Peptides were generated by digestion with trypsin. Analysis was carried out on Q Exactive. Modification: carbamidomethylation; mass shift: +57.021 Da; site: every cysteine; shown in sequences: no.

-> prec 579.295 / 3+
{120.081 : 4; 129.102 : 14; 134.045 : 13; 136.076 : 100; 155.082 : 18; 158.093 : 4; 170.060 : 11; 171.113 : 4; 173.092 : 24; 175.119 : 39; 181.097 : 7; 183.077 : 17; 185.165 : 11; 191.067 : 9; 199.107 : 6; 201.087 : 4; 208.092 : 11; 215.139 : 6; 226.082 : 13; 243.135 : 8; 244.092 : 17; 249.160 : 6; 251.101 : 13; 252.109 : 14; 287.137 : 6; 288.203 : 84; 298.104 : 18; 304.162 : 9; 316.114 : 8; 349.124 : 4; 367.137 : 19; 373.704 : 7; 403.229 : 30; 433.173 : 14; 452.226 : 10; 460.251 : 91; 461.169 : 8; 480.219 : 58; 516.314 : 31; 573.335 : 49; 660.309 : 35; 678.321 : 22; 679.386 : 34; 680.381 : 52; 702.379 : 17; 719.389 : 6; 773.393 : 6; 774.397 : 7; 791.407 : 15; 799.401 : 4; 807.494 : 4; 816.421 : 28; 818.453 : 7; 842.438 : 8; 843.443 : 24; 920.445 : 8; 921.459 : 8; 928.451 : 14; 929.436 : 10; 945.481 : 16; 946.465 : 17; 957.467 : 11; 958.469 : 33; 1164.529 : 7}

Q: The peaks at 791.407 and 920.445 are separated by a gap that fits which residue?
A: The peaks are 129.038 apart, matching glutamate (E) with residue mass 129.043.

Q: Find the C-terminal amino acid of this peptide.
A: Arginine (R)

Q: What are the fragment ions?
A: 175.119 y1 | 304.162 y2 | 403.229 y3 | 460.251 y4 | 573.335 y5 | 702.379 y6 | 816.421 y7 | 252.109 b2 | 367.137 b3 | 480.219 b4 | 678.321 b6 | 791.407 b7 | 920.445 b8 | 158.093 y1-NH3 | 287.137 y2-NH3 | 799.401 y7-NH3 | 349.124 b3-H2O | 660.309 b6-H2O | 773.393 b7-H2O | 452.226 a4 | 171.113 internal IG | 181.097 internal PT-H2O | 199.107 internal PT | 215.139 internal TL | 226.082 internal EN-H2O | 243.135 internal LE | 244.092 internal EN

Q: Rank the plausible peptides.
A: HNDLPTLENEIGVER (99%)

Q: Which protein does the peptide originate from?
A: DNA-directed RNA polymerase subunit beta' (rpoC, A0A9R0U633), residues 145 to 159.

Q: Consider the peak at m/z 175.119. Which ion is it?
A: Peak at m/z 175.119, assigned y1: the last residue (R), charge 1+.

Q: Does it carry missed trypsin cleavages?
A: Missed sites: 0.

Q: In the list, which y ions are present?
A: y1, y2, y3, y4, y5, y6 and y7.